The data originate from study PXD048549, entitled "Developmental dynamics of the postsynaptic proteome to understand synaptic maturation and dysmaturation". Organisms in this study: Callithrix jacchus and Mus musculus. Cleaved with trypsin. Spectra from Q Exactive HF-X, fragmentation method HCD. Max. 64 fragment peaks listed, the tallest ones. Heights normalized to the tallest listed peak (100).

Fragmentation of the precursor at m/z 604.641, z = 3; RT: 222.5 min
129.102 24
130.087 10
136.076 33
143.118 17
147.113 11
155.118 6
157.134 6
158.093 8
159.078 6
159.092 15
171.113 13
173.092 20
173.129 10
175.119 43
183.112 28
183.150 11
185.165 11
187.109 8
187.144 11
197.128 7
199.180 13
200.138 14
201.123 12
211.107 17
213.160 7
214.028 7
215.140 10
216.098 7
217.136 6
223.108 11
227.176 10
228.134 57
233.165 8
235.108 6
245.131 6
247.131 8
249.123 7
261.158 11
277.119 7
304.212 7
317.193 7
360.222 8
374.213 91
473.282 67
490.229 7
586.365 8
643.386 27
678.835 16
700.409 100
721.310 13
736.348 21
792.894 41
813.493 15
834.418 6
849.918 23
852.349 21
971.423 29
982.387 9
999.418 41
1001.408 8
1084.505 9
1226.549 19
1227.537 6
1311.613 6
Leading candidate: LNLDNEMFIGGLVGAAR with a sodium ion in place of a proton (+21.982 Da); the site is not settled
How sure: 90%
Other possibilities: none close
Organism: Callithrix jacchus
Ions assigned: 175.119 y(1) +R, 317.193 y(3) +AA, 374.213 y(4) +G, 473.282 y(5) +V, 586.365 y(6) +L, 643.386 y(7) +G, 700.409 y(8) +G, 813.493 y(9) +I, 678.835 y(13)^2, 736.348 y(14)^2 +D, 792.894 y(15)^2 +L, 849.918 y(16)^2 +N, 228.134 b(2) +LN, 721.310 b(6), 852.349 b(7) +M, 999.418 b(8) +F, 1226.549 b(11) +IGG, 158.093 y(1)-NH3, 211.107 b(2)-NH3, 982.387 b(8)-NH3, 200.138 a(2), 971.423 a(8), 143.118 internal-IG-CO, 171.113 internal-IG, 185.165 internal-LV-CO, 213.160 internal-LV, 233.165 internal-FI-CO, 261.158 internal-FI